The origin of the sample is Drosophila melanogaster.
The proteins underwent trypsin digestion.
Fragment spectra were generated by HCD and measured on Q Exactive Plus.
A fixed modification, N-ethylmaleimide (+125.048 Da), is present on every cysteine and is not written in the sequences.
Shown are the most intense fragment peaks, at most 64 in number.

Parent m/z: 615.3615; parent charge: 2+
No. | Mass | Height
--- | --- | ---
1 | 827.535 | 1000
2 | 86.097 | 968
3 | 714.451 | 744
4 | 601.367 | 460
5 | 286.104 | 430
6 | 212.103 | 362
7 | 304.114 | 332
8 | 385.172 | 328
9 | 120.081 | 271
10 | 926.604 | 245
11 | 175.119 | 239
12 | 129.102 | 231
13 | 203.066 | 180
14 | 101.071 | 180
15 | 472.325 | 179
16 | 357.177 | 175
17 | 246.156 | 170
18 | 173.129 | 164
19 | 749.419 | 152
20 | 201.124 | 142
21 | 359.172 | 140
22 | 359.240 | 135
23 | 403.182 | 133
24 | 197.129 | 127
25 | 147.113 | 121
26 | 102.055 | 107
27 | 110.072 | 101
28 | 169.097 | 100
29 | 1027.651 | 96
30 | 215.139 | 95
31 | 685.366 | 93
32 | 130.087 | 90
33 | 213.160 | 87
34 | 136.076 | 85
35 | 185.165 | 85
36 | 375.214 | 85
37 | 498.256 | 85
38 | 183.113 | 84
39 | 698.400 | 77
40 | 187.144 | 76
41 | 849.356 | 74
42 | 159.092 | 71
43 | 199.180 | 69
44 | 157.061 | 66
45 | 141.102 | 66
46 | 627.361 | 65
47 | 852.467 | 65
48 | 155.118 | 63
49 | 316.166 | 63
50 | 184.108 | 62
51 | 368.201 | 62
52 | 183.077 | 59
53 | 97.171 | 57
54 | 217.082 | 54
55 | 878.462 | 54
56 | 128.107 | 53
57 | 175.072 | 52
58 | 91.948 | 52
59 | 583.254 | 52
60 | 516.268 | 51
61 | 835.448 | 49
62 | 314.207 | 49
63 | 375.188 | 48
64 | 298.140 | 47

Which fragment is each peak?
y1 at 175.119, y2 at 246.156, y3 at 359.240, y4 at 472.325, y5 at 601.367, y6 at 714.451, y7 at 827.535, y8 at 926.604, y9 at 1027.651, b2 at 203.066, b3 at 304.114, b4 at 403.182, b5 at 516.268, b3-H2O at 286.104, b4-H2O at 385.172, b5-H2O at 498.256, a2 at 175.072, a4 at 375.188, internal TV-CO at 173.129, internal TV-H2O at 183.113, internal VL-CO at 185.165, internal TV at 201.124, internal VL at 213.160, internal DT at 217.082, internal TVL at 314.207, imm(L/I) at 86.097, imm(E) at 102.055

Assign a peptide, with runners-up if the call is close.
SDTVLLELIAR - very strong, 99%

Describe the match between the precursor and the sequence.
Error +4.7 ppm vs. calculated m/z 615.3586.

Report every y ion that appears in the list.
y1, y2, y3, y4, y5, y6, y7, y8 and y9.